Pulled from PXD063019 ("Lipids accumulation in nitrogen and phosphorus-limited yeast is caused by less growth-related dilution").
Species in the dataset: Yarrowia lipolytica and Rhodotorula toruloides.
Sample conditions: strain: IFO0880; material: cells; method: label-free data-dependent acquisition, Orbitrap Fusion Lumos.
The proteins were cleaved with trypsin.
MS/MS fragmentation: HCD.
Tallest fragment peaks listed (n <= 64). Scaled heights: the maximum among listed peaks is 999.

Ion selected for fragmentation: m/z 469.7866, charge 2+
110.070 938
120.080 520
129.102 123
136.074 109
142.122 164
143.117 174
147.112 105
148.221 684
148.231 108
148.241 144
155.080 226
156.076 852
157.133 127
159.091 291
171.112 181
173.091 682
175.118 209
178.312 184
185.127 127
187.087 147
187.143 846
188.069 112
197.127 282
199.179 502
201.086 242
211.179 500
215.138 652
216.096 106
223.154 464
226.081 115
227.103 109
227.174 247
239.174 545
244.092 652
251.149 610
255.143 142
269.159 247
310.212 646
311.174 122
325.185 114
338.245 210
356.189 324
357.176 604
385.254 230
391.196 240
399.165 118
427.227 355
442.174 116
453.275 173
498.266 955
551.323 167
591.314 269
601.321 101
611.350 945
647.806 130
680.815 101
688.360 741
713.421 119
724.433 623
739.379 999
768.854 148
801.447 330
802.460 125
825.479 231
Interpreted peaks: 498.266 y5, 611.350 y6, 110.070 imm. H, 156.076 y1, 187.143 a2, 215.138 b2, 310.212 b3-H2O, 724.433 y7, 251.149 y2-H2O, 427.227 y4, 356.189 y3, 197.127 b2-H2O, 269.159 y2, 825.479 y8
Proposed sequence: LTLLAASLH - confident
Elemental formula: C43H75N11O12; Observed mass: 937.559 Da; Peptide ends: one end was not made by the enzyme; Residues the ladder does not order: none